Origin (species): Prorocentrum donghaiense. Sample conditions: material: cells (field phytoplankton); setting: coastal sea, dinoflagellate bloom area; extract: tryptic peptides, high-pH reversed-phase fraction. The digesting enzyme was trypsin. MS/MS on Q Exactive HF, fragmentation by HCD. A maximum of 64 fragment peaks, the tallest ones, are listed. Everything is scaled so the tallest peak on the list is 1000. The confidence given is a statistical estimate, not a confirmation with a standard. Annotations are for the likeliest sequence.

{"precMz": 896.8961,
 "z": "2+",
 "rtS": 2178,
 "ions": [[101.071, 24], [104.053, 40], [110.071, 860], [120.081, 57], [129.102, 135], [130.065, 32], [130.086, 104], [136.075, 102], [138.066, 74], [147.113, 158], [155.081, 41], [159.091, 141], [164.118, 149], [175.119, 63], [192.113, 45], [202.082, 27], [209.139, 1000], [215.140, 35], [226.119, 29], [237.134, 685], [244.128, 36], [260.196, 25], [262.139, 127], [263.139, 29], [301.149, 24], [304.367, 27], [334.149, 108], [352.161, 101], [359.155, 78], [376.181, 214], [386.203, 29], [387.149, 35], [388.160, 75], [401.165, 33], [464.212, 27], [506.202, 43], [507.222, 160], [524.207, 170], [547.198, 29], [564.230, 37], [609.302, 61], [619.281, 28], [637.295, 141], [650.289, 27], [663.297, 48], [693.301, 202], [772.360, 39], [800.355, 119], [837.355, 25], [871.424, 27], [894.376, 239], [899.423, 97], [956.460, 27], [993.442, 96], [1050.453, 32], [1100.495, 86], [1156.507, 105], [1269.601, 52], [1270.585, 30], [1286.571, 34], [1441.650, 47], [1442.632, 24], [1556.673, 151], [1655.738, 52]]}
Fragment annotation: none
Likeliest peptide: none found